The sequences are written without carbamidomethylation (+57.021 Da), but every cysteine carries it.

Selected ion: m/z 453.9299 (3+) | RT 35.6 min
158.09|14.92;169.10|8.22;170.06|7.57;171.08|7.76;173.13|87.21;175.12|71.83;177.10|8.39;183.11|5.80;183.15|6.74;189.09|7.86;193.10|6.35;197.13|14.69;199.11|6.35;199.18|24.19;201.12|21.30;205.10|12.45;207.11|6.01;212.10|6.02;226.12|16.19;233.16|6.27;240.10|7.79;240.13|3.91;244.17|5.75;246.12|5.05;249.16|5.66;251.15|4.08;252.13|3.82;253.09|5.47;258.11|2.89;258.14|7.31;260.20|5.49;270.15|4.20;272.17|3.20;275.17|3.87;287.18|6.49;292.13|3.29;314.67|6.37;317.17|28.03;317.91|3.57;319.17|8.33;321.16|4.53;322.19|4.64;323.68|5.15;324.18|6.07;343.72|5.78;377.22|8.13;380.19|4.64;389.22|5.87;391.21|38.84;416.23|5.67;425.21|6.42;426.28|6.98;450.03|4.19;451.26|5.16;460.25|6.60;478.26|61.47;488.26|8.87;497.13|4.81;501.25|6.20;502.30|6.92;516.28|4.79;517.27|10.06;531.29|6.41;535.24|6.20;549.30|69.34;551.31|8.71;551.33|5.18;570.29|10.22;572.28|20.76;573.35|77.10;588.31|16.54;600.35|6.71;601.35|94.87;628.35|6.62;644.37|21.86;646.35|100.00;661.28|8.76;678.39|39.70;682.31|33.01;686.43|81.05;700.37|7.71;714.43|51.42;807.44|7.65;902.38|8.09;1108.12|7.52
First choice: FSRPLLPATTTR [99%]
Modifications: none | Theoretical neutral mass: 1358.7670 Da | Matched intensity: 53% | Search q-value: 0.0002 | Observed mass: 1358.768 Da
Labelled peaks: y1 = 175.12, y3 = 377.22, y4 = 478.26, y5 = 549.30, y6 = 646.35, y6++ = 323.68, b3 = 391.21, b4 = 488.26, b5 = 601.35, b6 = 714.43, y1-NH3 = 158.09, y4-H2O = 460.25, y5-H2O = 531.29, y6-H2O = 628.35, y6-H2O++ = 314.67, a2 = 207.11, a5 = 573.35, a6 = 686.43, int. PA = 169.10, int. PAT-H2O = 252.13, int. PAT = 270.15

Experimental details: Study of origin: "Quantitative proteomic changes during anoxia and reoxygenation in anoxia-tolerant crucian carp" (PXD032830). Recorded for this sample: organism: Carassius carassius. Protease for the digest: trypsin. Instrument = Q Exactive.